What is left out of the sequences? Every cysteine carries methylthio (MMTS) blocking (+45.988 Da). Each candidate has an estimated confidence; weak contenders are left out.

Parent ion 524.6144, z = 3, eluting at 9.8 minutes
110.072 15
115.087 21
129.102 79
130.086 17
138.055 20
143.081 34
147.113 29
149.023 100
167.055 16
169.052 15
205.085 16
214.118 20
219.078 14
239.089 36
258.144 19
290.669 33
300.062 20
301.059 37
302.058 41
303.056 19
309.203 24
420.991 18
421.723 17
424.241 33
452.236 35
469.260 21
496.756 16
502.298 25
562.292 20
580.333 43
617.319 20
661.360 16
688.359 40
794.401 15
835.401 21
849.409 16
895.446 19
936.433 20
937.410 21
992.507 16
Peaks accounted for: 129.10 (y1-H2O), 580.33 (b5), 452.24 (b4), 290.67 (b5++), 424.24 (a4), 147.11 (y1), 502.30 (y4), 258.14 (y2-NH3), 895.45 (y7), 130.09 (y1-NH3), 992.51 (y8), 496.76 (y8++), 110.07 (imm. H), 794.40 (y6)
Likeliest peptide: RASHKPTYENLQK
Confidence: 0.99
Modified residues: none; Molecular formula: C68H110N22O21; Monoisotopic mass: 1570.8216 Da; Precursor error: -0.1 ppm; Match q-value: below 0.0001; Source protein: ADP-ribose glycohydrolase OARD1 (OARD1, Q9Y530); Position in protein: 86-98; Species: Homo sapiens; Observed mass: 1570.821 Da

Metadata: Species sampled: Homo sapiens. Recorded for this sample: material: nuclear extract of leukemia cells; extract: BRD4 immunopurification, on-bead digest. Protease for the digest: trypsin. Tandem mass spectra were obtained on Q Exactive by means of HCD fragmentation.